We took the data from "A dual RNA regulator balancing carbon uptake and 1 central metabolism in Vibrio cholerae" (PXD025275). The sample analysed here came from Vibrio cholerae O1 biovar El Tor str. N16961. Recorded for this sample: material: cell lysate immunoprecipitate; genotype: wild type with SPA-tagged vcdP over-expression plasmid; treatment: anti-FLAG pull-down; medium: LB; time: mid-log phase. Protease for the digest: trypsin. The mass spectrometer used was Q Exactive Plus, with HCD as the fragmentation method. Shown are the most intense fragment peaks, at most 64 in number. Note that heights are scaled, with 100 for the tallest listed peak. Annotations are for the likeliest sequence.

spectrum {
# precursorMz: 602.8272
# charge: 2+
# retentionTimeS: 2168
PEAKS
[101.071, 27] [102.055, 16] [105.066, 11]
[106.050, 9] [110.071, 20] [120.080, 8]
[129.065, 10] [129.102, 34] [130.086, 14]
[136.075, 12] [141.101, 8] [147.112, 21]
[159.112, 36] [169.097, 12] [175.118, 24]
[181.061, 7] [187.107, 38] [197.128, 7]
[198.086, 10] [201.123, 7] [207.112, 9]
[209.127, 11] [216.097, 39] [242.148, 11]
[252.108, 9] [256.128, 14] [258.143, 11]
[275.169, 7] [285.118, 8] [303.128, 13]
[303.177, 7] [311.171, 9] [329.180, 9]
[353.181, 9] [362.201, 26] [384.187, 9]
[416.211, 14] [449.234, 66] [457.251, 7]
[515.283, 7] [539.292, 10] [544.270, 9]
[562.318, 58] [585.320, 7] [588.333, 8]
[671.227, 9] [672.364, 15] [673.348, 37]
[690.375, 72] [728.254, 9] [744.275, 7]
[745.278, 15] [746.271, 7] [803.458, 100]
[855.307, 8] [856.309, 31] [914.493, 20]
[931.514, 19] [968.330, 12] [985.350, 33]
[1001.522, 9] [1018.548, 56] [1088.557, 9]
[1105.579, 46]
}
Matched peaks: 147.11 y1 +K | 275.17 y2 +Q | 362.20 y3 +S | 449.23 y4 +S | 562.32 y5 +L | 690.38 y6 +Q | 803.46 y7 +L | 931.51 y8 +Q | 1018.55 y9 +S | 1105.58 y10 +S | 187.11 b2 +VS | 515.28 b5 +SQL | 129.10 y1-H2O | 130.09 y1-NH3 | 258.14 y2-NH3 | 672.36 y6-H2O | 673.35 y6-NH3 | 914.49 y8-NH3 | 1001.52 y9-NH3 | 1088.56 y10-NH3 | 169.10 b2-H2O | 256.13 b3-H2O | 384.19 b4-H2O | 159.11 a2 | 198.09 SQ-H2O internal | 201.12 LS internal | 216.10 SQ internal | 242.15 QL internal | 285.12 SSQ-H2O internal | 303.13 SSQ internal | 311.17 SQL-H2O internal | 329.18 SQL internal | 416.21 SSQL internal | 101.07 imm(Q)
Peptide matches:
* VSSQLQLSSQK (99%)
PTMs: none
Formula: C50H89N15O19
Monoisotopic mass: 1203.6459 Da
Backbone bonds with an ion: 10 of 10
Source protein: TagE protein (VC_A1043, Q9KKQ9)
Taxon: Vibrio cholerae
Observed mass: 1203.640 Da